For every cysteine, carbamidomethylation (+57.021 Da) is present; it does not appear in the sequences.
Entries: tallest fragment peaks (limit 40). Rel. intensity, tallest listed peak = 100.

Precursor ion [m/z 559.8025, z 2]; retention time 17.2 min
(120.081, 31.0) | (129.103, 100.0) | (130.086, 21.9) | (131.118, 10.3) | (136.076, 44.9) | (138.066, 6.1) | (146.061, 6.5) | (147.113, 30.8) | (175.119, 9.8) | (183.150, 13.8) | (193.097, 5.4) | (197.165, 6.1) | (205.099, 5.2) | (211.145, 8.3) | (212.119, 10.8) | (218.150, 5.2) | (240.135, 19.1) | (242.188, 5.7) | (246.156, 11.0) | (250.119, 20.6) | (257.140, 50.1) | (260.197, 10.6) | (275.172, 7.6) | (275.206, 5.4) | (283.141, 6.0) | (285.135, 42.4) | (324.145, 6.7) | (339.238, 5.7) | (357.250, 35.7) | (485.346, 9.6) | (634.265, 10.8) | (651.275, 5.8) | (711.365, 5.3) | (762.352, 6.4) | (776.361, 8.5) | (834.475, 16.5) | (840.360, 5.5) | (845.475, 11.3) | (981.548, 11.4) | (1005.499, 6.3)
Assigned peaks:
  147.113 y_1 +K
  260.197 y_2 +L
  357.250 y_3 +P
  485.346 y_4 +K
  834.475 y_7 +GYE
  981.548 y_8 +F
  285.135 b_2 +HF
  634.265 b_5 +GYE
  762.352 b_6 +K
  129.103 y_1-H2O
  130.086 y_1-NH3
  242.188 y_2-H2O
  339.238 y_3-H2O
  324.145 b_3-H2O
  257.140 a_2
  183.150 int(PL-CO)
  205.099 int(FG)
  211.145 int(PL)
  120.081 imm. F
  136.076 imm. Y
Hits:
1. HFGYEKPLK (confident)
Modifications: none
Precursor mass error: -1.4 ppm
Share of listed intensity explained: 73%
Residues whose order the peaks leave open: G3-E5

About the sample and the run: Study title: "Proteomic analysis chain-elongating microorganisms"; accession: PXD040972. The sample: organism: Clostridium kluyveri-dominated enrichment culture; material: cell pellet; medium: mineral medium. Proteins were subjected to digestion with trypsin. Instrument: Q Exactive (fragmentation by HCD).